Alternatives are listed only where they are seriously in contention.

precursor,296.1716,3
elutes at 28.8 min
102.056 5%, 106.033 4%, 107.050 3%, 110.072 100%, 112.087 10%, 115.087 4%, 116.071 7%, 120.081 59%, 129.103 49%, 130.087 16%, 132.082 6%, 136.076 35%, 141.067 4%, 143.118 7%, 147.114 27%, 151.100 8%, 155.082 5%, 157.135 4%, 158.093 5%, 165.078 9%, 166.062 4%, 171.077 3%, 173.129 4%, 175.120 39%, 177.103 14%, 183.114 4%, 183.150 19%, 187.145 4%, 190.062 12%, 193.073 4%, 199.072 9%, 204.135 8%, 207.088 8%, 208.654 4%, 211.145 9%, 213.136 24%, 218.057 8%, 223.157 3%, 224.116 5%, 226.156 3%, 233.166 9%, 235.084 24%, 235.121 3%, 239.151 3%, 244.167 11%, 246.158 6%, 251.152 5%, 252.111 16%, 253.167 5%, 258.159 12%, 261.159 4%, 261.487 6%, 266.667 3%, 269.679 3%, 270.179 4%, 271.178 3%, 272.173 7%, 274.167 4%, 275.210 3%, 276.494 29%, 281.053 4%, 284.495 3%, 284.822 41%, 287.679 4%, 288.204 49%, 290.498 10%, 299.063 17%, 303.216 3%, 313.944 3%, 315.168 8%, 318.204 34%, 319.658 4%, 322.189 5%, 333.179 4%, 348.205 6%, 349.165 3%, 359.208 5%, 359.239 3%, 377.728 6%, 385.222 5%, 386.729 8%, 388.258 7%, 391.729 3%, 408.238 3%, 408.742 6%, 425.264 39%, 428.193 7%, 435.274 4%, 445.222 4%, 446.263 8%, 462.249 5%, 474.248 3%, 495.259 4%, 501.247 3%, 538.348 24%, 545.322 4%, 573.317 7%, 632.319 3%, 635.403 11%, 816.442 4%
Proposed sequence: NHPLHIR
Confidence: 99%
Mods: none | Elemental formula: C39H63N15O9 | Precursor error: -0.4 ppm | Bonds covered: 6 of 6 | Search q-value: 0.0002 | Protein: 2-hydroxyacyl-CoA lyase 2 (ILVBL, A1L0T0) | Location: 328-334 | Taxon: Homo sapiens | Neutral mass: 885.493 Da | Residues the ladder does not order: none
Annotation: imm. H = 110.072; y2 = 288.204; y1 = 175.120; y3 = 425.264; y5 2+ = 318.204; y4 = 538.348; b2-NH3 = 235.084; y3 2+ = 213.136; b2 = 252.111; y6 3+ = 258.159; y5 = 635.403; parent-NH3 3+ = 290.498; imm. R-NH3 = 112.087; internal-HPL = 348.205; a2 = 224.116; y1-NH3 = 158.093; b4 = 462.249; b4-NH3 = 445.222; y2-NH3 = 271.178; y3-NH3 = 408.238; b3 = 349.165; y4 2+ = 269.679

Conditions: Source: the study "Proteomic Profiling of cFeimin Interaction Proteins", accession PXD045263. The sample originates from Homo sapiens. Experimental condition: strain: HSkMC; material: skeletal muscle cells; genotype: overexpression of Flag-tagged cFeimin; treatment: adenoviral infection; bait Flag-cFeimin; time: 48 h differentiation; extract: anti-Flag (DYKDDDK) agarose pull-down; fraction: gel region 50-75 kDa. The peptides result from digestion with trypsin. Run on Orbitrap Fusion, fragmented with HCD.